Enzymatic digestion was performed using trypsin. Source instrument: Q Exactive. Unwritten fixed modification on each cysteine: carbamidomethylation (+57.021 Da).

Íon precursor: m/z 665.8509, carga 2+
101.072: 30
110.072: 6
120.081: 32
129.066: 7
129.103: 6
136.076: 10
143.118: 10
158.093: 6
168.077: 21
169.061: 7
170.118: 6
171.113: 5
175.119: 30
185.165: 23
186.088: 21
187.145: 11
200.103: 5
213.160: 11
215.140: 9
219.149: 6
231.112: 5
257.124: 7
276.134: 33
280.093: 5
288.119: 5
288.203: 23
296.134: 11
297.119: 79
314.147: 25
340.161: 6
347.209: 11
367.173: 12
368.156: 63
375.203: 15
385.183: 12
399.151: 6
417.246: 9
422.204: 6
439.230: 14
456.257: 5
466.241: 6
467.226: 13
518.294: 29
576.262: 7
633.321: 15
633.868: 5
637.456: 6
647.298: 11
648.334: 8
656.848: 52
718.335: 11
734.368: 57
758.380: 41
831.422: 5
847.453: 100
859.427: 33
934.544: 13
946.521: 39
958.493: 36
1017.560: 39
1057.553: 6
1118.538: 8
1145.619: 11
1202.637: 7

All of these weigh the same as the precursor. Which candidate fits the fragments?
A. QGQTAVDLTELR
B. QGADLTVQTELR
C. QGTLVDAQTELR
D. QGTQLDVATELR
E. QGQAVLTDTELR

The answer is E. The b and y ions that match come to 9 for A, 8 for B, 8 for C, 7 for D and 14 for E.

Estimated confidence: 0.99
Fragment ions:
175.119: y(1) +R
288.203: y(2) +L
417.246: y(3) +E
518.294: y(4) +T
633.321: y(5) +D
734.368: y(6) +T
847.453: y(7) +L
946.521: y(8) +V
1017.560: y(9) +A
1145.619: y(10) +Q
1202.637: y(11) +G
186.088: b(2) +QG
314.147: b(3) +Q
385.183: b(4) +A
168.077: b(2)-18
169.061: b(2)-17
296.134: b(3)-18
297.119: b(3)-17
367.173: b(4)-18
368.156: b(4)-17
466.241: b(5)-18
467.226: b(5)-17
101.072: a(1)
158.093: a(2)
656.848: parent-18^2+
143.118: internal AV-28
171.113: internal AV
185.165: internal VL-28
187.145: internal LT-28
200.103: internal QA
213.160: internal VL
215.140: internal LT
257.124: internal GQA
Probable second peptide in the scan: GAFVVTPSAQEAR [z=2] - b(2) 129.066, b(3) 276.134, b(4) 375.203, y(7) 758.380, y(8) 859.427, y(9) 958.493